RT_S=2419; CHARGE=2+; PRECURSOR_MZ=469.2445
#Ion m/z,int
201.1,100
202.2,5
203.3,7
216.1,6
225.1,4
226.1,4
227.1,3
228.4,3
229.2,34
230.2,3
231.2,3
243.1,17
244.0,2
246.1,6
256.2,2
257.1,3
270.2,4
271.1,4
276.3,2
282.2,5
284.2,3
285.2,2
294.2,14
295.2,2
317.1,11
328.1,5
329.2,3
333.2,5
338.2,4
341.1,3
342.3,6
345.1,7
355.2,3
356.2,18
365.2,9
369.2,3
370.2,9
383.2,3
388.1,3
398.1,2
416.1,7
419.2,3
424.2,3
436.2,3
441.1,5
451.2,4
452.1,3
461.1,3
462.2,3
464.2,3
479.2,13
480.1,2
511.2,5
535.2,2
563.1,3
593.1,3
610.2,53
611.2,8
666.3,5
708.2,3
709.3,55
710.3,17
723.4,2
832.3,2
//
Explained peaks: {"201.1": "a2", "229.2": "b2", "294.2": "y2", "328.1": "b3", "365.2": "y3", "441.1": "b4-H2O", "479.2": "y4", "480.1": "y4+i", "610.2": "y5", "611.2": "y5+i", "709.3": "y6", "710.3": "y6+i"}
Possible peptides:
#1 DLVMNAFK (prob. 0.99)
PTMs: none
Backbone bonds with an ion: 5 of 7
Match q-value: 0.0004
Source protein: Uncharacterized HTH-type transcriptional regulator YdeS (ydeS, P96676)
Protein positions: 180-187
Species: Bacillus subtilis
Measured neutral mass: 936.474 Da
Order not shown by the fragments: D1-L2, F7-K8

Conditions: Sample species: Bacillus subtilis subsp. subtilis NCIB 3610 = ATCC 6051 = DSM 10. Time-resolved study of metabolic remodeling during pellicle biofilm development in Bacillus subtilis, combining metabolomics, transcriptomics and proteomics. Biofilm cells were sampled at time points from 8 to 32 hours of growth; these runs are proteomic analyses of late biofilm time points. Recorded for this sample: strain: NCIB 3610; material: pellicle biofilm cells; time: 28 h. The proteins were cleaved with trypsin. Fragmentation: HCD. MS2 resolution: low (0.5 m/z tolerance).